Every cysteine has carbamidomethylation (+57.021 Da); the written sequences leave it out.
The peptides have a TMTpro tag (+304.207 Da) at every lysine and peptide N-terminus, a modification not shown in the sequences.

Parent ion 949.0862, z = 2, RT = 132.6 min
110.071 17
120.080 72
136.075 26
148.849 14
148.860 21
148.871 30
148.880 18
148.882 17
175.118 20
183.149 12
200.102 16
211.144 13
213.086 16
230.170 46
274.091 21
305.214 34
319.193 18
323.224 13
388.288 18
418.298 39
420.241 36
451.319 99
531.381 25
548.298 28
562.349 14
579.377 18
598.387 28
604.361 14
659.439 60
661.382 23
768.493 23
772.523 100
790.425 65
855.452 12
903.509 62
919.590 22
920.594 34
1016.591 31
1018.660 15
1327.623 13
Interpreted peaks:
451.319  y1 +K
598.387  y2 +F
768.493  y4 +GL
420.241  b1 +D
548.298  b2 +Q
661.382  b3 +L
790.425  b4 +E
903.509  b5 +L
1016.591  b6 +L
120.080  Imm-F
305.214  whole tag
Best match: DQLELLLGLFK (firm)
Elemental formula: C77[13C]14H151N15[15N]4O23
Precursor mass error: -0.1 ppm
Share of listed intensity explained: 42%
Backbone bonds with an ion: 9 of 10
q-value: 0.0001
From protein: Protein-lysine N-trimethyltransferase SMYD5 (Smyd5, Q3TYX3)
Location: 214-224
Species: Mus musculus
Neutral mass: 1896.158 Da
Order not fixed by the main ion series: G8-L9

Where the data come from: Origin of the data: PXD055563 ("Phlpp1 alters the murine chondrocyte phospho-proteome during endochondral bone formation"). The sample comes from Mus musculus. Recorded for this sample: material: chondrocytes; extract: total protein (unenriched); fraction: 10. Protein cleavage by trypsin. Mass spectrometer used: Orbitrap Fusion Lumos.